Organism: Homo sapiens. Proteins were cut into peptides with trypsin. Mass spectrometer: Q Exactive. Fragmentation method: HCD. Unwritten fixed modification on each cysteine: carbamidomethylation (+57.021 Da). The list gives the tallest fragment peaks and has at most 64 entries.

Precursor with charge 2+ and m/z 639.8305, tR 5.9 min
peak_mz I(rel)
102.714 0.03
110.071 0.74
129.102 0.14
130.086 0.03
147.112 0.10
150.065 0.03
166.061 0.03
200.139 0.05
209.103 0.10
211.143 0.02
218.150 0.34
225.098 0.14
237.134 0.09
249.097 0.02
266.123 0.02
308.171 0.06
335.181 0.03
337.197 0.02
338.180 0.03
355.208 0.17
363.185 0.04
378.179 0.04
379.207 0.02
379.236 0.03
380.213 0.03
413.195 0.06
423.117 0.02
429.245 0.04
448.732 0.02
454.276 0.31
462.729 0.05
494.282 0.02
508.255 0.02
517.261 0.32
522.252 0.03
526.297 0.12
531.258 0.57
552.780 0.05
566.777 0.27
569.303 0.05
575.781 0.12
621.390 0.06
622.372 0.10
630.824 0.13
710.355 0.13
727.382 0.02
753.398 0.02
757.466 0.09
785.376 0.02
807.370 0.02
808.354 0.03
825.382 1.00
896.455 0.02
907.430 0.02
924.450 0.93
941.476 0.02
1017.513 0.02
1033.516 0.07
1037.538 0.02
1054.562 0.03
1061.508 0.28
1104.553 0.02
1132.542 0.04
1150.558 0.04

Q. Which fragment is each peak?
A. 147.112 y1, 218.150 y2, 355.208 y3, 454.276 y4, 569.303 y5, 785.376 y7, 941.476 y8, 1054.562 y9, 225.098 b2, 338.180 b3, 494.282 b4, 710.355 b6, 825.382 b7, 413.195 b7^2+, 924.450 b8, 462.729 b8^2+, 1061.508 b9, 531.258 b9^2+, 1132.542 b10, 566.777 b10^2+, 129.102 y1-H2O, 130.086 y1-NH3, 200.139 y2-H2O, 337.197 y3-H2O, 1037.538 y9-NH3, 807.370 b7-H2O, 808.354 b7-NH3, 907.430 b8-NH3, 522.252 b9-H2O^2+, 896.455 a8, 1033.516 a9, 1104.553 a10, 630.824 prec-H2O^2+, 209.103 int(HA), 237.134 int(VH), 308.171 int(VHA), 110.071 immonium H

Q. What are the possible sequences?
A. SHIRTDDVHAK [99%]

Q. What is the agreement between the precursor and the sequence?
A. Theoretical m/z = 639.8311, thus error = -0.9 ppm.